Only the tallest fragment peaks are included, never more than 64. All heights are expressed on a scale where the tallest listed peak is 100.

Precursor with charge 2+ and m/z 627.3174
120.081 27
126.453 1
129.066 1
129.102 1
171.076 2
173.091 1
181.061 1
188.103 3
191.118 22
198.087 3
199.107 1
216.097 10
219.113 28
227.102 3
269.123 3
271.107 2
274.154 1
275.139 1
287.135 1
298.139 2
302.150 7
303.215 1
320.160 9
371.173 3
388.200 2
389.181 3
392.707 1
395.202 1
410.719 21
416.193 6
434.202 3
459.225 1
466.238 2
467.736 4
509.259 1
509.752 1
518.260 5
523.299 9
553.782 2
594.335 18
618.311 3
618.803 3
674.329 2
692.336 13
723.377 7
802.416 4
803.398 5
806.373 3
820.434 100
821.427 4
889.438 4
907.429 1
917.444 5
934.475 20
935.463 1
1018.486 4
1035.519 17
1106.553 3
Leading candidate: FATNPEAGYRK (prob. 99%)
Modified residues: none
Formula: C56H84N16O17
Precursor error: +0.2 ppm
Explained intensity: 88%
Backbone bonds with an ion: 8 of 10
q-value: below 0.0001
Source protein: Importin N-terminal domain-containing protein (SMACR_03371, A0A8S8ZXC8)
Peaks accounted for:
303.22,y2
523.30,y4
594.34,y5
723.38,y6
820.43,y7
410.72,y7 2+
934.48,y8
467.74,y8 2+
1035.52,y9
518.26,y9 2+
1106.55,y10
553.78,y10 2+
219.11,b2
320.16,b3
434.20,b4
129.10,y1-H2O
802.42,y7-H2O
803.40,y7-NH3
917.44,y8-NH3
459.23,y8-NH3 2+
1018.49,y9-NH3
509.26,y9-H2O 2+
509.75,y9-NH3 2+
302.15,b3-H2O
416.19,b4-H2O
191.12,a2
618.31,precursor-H2O 2+
618.80,precursor-NH3 2+
129.07,int(AG)
173.09,int(AT)
188.10,int(TN-CO)
198.09,int(TN-H2O)
199.11,int(PE-CO)
216.10,int(TN)
227.10,int(PE)
269.12,int(ATN-H2O)
287.14,int(ATN)
298.14,int(PEA)
674.33,int(PEAGYR)
120.08,imm(F)

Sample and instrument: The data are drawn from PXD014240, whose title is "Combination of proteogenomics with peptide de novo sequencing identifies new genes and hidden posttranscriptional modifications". Sample from Sordaria macrospora. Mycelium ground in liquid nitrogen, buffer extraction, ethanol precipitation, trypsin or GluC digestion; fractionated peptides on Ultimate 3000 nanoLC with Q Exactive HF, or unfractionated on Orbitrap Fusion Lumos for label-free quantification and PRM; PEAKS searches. Experimental condition: strain: R19027 (wild type); genotype: wild type; genome: PRJNA391581; material: mycelium; time: 7 days; medium: BMM liquid medium; method: trypsin digestion, pH 8. Proteins were digested with trypsin.